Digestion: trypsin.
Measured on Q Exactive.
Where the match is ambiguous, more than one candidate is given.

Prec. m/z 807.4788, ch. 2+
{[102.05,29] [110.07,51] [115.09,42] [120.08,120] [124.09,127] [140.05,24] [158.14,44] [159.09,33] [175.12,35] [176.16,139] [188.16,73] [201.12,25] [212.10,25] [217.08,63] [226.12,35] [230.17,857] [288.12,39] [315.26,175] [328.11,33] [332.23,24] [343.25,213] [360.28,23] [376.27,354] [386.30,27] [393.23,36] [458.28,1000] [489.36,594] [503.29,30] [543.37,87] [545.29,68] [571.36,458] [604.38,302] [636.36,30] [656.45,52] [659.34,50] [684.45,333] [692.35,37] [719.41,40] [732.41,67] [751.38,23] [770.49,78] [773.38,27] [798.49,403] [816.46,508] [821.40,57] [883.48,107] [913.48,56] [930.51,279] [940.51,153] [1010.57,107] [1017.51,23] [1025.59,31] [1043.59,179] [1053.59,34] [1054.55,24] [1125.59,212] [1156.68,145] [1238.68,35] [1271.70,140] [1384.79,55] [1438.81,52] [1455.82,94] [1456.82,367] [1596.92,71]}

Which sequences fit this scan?
- [TMT6plex]-IDIINPDDLK[TMT6plex] - 0.99

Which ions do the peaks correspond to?
212.10: int. NP, 230.17: whole tag, 315.26: a1, 328.11: int. PDD, 343.25: b1, 376.27: y1, 458.28: b2, 489.36: y2, 543.37: a3, 571.36: b3, 604.38: y3, 636.36: y9 2+, 656.45: a4, 684.45: b4, 719.41: y4, 770.49: a5, 798.49: b5, 816.46: y5, 913.48: y6-NH3, 930.51: y6, 1010.57: b7, 1043.59: y7, 1125.59: b8, 1156.68: y8, 1238.68: b9, 1271.70: y9

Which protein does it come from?
Polysaccharide biosynthesis domain-containing protein (NEMVEDRAFT_v1g36078, A7RIJ4), residues 50 to 59.